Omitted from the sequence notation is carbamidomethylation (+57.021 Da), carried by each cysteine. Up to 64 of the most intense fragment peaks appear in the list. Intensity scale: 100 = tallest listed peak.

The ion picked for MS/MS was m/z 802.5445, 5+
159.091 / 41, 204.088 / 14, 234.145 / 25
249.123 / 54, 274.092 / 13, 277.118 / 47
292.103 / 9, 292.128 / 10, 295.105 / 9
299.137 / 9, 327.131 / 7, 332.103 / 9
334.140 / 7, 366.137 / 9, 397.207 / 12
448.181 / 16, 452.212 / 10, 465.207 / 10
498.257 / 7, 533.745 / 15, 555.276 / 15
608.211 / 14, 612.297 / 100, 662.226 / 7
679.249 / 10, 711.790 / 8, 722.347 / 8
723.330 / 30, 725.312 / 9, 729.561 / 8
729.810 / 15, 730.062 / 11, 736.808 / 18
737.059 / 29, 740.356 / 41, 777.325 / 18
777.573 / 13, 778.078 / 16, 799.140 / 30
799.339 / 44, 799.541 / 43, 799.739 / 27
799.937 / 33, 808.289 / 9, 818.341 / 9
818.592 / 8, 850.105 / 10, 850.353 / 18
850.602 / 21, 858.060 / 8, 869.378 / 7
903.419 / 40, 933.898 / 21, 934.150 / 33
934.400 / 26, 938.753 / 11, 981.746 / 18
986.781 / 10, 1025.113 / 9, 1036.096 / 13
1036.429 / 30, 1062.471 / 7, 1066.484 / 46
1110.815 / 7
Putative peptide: FEGNCAEQDGSGWWMNKCHAGHLNGVYYQGGTYSK
Posterior probability: 99%
PTMs: only the fixed ones; Chemical formula: C174H242N50O55S3; Monoisotopic mass: 4007.6839 Da; Mass error: +0.6 ppm; Share of listed intensity explained: 67%; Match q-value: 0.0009; Precursor neutral mass: 4007.686 Da; Residues the ladder does not order: F1-E2, G10-S11, G12-V26, S34-K35
Labelled peaks:
mz,ion
159.091,W immonium
234.145,y2
249.123,a2
277.118,b2
292.128,internal YQ
299.137,internal YY-CO
327.131,internal YY
332.103,internal GNC
334.140,b3
397.207,y3
448.181,b4
452.212,y8 2+
498.257,y4
533.745,y9 2+
555.276,y5
608.211,b5
612.297,y6
662.226,b6-NH3
679.249,b6
722.347,y7-H2O
723.330,y7-NH3
740.356,y7
799.140,prec-NH3 5+
799.339,prec-NH3 5+ iso1
799.541,prec-NH3 5+ iso2
799.739,prec-NH3 5+ iso3
808.289,b7
903.419,y8
938.753,y24 3+
981.746,b26 3+
986.781,y26 3+
1025.113,y27 3+
1036.096,b27 3+
1036.429,b27 3+ iso1
1066.484,y9
1110.815,y29 3+

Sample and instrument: Sample conditions: material: plasma. Digestion: trypsin. The experiment used HCD for fragmentation.